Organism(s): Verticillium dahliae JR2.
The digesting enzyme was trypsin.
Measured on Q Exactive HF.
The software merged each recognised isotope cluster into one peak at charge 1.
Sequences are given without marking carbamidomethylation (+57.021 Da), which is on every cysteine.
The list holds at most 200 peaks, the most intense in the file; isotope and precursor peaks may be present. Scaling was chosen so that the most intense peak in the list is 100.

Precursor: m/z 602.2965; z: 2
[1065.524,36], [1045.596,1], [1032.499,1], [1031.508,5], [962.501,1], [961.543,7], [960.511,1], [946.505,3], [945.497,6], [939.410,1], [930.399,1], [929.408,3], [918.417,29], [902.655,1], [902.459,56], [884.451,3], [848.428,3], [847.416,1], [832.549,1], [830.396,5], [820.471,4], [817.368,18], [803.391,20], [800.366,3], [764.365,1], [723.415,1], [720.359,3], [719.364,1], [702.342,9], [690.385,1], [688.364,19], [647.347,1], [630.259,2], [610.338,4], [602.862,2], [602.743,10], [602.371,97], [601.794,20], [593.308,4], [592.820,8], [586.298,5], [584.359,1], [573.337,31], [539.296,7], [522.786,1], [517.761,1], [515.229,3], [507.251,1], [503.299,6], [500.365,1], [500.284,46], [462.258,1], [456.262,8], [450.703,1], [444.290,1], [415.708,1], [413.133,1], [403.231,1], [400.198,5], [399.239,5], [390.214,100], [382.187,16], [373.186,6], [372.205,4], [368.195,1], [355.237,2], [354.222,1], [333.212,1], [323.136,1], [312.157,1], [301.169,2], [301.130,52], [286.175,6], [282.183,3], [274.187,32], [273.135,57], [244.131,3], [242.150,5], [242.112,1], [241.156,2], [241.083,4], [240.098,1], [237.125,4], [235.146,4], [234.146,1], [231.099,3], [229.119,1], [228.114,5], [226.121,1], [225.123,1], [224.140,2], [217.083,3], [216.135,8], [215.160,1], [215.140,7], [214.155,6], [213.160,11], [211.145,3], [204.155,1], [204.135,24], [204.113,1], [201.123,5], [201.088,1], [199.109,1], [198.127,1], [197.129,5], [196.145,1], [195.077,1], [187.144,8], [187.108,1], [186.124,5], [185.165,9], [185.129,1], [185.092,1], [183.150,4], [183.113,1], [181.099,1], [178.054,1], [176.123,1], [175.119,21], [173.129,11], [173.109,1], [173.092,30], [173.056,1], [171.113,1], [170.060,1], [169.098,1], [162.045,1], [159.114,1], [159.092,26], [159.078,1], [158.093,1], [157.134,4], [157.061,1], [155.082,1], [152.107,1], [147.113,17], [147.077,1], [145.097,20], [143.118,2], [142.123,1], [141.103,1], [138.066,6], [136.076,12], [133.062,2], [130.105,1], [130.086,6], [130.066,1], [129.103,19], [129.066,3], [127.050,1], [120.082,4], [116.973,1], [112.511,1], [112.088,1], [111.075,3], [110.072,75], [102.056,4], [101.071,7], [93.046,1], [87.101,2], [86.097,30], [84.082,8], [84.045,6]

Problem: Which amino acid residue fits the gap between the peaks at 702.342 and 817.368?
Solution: Gap 115.026: aspartate (D), residue mass 115.027.

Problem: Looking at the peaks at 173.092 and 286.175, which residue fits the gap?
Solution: The peaks are 113.083 apart, matching leucine or isoleucine (L/I) with residue mass 113.084.

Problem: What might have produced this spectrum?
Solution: TALTDSDPEVR
Conf.: probable

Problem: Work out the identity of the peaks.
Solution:
- 84.05: imm(E-H2O)
- 86.10: imm(L/I)
- 87.10: imm(L/I) iso1
- 102.06: imm(E)
- 112.09: imm(R-NH3)
- 145.10: a2
- 155.08: b2-H2O
- 158.09: y1-NH3
- 173.09: b2
- 175.12: y1
- 176.12: y1 iso1
- 274.19: y2
- 286.18: b3
- 403.23: y3
- 450.70: y8-H2O^2+
- 500.28: y4
- 507.25: y9-H2O^2+
- 702.34: y6
- 817.37: y7
- 918.42: y8
- 930.40: b9
- 1031.51: y9
Likely co-fragmented peptide: HYVDDGIEVR/2 at m/z 601.79, with b2 301.13, b3 400.20, b4 515.23, y5 573.34, y6 688.36, y7 803.39, y8 902.46, y9 1065.52